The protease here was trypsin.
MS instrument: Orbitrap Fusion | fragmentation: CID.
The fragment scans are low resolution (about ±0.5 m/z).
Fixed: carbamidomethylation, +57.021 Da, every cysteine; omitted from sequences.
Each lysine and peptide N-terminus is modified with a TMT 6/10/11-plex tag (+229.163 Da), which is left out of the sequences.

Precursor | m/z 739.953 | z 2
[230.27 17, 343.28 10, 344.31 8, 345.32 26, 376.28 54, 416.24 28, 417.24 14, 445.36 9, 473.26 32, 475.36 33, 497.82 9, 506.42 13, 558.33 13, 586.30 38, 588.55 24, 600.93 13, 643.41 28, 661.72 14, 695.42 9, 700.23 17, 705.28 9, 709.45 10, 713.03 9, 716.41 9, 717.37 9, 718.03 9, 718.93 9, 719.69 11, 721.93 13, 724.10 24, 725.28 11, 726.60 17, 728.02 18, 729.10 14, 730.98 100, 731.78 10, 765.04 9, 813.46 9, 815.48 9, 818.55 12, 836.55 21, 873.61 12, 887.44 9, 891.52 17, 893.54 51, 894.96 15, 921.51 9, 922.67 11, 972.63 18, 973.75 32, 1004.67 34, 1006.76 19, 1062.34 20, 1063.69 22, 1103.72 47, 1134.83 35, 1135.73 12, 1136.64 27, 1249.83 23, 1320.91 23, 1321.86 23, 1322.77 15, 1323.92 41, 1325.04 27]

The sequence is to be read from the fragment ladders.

The 2+ precursor ion, m/z 739.953, has neutral mass 1477.891 Da.

Stepping through the y ions from the C-terminus, beginning from water plus a proton (19.018):
y1 376.28: +357.26 = K(+229.16)
y2 475.36: +99.08 = V
y3 588.55: +113.19 = L/I
y5 836.55: +248.00 = possibly F + T, or M(+15.99) + T (order not shown)
y6 893.54: +56.99 = G
y7 1006.76: +113.22 = L/I
y8 1134.83: +128.07 = Q
Last y -> MH+ (whole peptide): 344.07 = D with the terminal +229.16

Reading the b ions from the N-terminus, with a proton (1.007) as the start:
b1 345.32: +344.31 = D with the terminal +229.16
b2 473.26: +127.94 = Q
b3 586.30: +113.04 = L/I
b4 643.41: +57.11 = G
b6 891.52: +248.11 = possibly F + T, or M(+15.99) + T (order not shown)
b7 1004.67: +113.15 = L/I
b8 1103.72: +99.05 = V
The whole peptide (MH+ - H2O) lies 357.17 above the last b ion, matching K(+229.16)

Result: DQLG<gap 248.11>LVK, incomplete where a mass is shown. Each L may be isoleucine.

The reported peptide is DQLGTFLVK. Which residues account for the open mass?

248.11 Da is TF, whose residues add up to 248.116.
The peptide's calculated mass is 1477.891 Da.

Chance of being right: 99%
Fragment annotation: 376.28: y1 | 475.36: y2 | 588.55: y3 | 836.55: y5 | 893.54: y6 | 1006.76: y7 | 1134.83: y8 | 345.32: b1 | 473.26: b2 | 586.30: b3 | 643.41: b4 | 891.52: b6 | 1004.67: b7 | 1103.72: b8 | 818.55: y5-H2O | 873.61: b6-H2O | 445.36: a2 | 558.33: a3 | 730.98: p-H2O²⁺ | 1135.73: y8+i